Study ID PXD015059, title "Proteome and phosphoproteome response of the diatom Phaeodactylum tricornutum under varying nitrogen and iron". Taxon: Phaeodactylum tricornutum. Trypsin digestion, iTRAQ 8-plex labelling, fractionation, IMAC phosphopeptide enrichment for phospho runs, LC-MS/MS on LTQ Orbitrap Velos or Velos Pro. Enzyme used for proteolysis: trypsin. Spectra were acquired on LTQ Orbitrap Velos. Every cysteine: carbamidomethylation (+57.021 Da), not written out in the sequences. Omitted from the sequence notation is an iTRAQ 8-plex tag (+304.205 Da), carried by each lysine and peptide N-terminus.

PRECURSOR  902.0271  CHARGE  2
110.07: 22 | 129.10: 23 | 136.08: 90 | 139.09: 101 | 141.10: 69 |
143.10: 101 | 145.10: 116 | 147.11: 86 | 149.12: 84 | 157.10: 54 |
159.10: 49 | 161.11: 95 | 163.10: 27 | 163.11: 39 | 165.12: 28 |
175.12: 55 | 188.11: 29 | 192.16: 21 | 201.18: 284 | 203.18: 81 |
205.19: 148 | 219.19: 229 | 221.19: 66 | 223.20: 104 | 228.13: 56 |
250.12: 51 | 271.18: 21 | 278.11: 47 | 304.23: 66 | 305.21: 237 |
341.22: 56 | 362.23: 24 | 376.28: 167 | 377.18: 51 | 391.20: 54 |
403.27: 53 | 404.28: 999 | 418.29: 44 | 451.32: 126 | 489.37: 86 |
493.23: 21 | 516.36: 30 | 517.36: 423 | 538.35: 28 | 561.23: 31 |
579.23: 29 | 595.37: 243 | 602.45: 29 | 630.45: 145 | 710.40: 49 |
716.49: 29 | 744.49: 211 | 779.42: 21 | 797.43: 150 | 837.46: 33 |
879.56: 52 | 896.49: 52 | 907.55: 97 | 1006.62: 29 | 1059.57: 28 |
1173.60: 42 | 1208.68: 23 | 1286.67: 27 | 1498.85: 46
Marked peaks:
451.32 → y1 +K
538.35 → y2 +S
595.37 → y3 +G
710.40 → y4 +D
797.43 → y5 +S
896.49 → y6 +V
1059.57 → y7 +Y
1173.60 → y8 +N
404.28 → b1 +V
517.36 → b2 +I
630.45 → b3 +I
744.49 → b4 +N
907.55 → b5 +Y
1006.62 → b6 +V
1208.68 → b8 +SD
376.28 → a1
489.37 → a2
602.45 → a3
716.49 → a4
879.56 → a5
228.13 → internal IN
250.12 → internal NY-28
278.11 → internal NY
341.22 → internal IIN
377.18 → internal NYV
391.20 → internal INY
136.08 → immonium Y
305.21 → whole tag
Sequences that fit:
1. VIINYVSDGSK (secure)
Chemical formula: C67[13C]14H135N19[15N]2O24
Theoretical neutral mass: 1802.0399 Da
Precursor mass error: -0.2 ppm
Cleavages seen: 10 of 10
Taxon: Phaeodactylum tricornutum
Neutral mass: 1802.040 Da
Residues whose order the peaks leave open: none